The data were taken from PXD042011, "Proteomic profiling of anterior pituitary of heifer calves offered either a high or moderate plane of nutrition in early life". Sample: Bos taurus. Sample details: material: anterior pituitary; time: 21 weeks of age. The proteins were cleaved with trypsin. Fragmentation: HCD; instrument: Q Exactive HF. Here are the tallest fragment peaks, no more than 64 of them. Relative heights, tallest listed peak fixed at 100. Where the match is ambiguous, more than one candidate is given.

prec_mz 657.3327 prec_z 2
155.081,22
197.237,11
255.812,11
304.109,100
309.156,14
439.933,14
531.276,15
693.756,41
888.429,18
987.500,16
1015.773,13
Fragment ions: y5 at 531.276, y8 at 888.429, y9 at 987.500, b2 at 155.081, b4-H2O at 309.156
Candidates, best first: {"GPATVEEVPSEAK": 0.90}
Mods: none; Molecular formula: C56H92N14O22; Precursor error: -0.2 ppm; Matched intensity: 31%; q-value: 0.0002; Protein's organism: Bos taurus; Precursor neutral mass: 1312.651 Da